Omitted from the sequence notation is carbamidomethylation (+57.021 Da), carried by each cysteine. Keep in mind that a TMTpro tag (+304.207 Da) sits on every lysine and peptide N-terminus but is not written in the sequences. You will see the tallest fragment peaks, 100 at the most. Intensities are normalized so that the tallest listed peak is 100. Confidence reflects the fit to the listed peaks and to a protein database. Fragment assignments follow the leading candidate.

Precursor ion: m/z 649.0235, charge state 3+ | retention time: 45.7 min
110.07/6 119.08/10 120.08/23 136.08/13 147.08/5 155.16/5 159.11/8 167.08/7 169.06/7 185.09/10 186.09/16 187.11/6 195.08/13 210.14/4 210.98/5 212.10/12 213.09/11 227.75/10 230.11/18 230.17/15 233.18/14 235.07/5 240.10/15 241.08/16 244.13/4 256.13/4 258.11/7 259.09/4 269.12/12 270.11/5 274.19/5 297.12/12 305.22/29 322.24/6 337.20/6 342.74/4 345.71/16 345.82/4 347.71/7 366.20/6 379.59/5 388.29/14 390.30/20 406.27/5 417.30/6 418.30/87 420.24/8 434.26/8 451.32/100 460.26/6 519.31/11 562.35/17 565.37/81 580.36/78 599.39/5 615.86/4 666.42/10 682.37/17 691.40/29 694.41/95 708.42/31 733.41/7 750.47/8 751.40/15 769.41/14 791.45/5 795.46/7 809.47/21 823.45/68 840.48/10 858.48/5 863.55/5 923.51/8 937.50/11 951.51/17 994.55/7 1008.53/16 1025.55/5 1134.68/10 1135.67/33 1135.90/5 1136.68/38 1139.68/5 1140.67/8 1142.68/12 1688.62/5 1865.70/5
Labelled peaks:
immonium F: 120.08
int QG: 186.09
int QT-H2O: 212.10
int QT: 230.11
int EQ-H2O: 240.10
int EE-H2O: 241.08
int EQ: 258.11
int EE: 259.09
cleaved tag: 305.22
y3-H2O 2+: 345.71
a1: 390.30
b1: 418.30
y1: 451.32
y5-H2O 2+: 460.26
y2-H2O: 562.35
b2: 565.37
y2: 580.36
a3: 666.42
y3-NH3: 691.40
b3: 694.41
y3: 708.42
a4: 795.46
y4: 809.47
b4: 823.45
a5: 923.51
b5: 951.51
y6: 994.55
b6: 1008.53
Peptide: IFEEQGQTQEK
Posterior probability: 0.99
Next best: n/a
Modified residues: only the fixed ones; Molecular formula: C73[13C]14H139N17[15N]4O28; Theoretical neutral mass: 1944.0450 Da; Share of listed intensity explained: 62%; Bond coverage: 10 of 10; Taxon: Homo sapiens

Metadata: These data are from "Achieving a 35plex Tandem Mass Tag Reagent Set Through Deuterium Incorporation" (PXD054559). The sample derives from Homo sapiens. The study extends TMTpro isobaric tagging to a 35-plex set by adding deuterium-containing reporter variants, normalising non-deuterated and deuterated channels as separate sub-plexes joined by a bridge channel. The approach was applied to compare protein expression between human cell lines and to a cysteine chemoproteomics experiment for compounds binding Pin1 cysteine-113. Sample details: material: cells. Proteolytic enzyme: trypsin. Fragmented by HCD.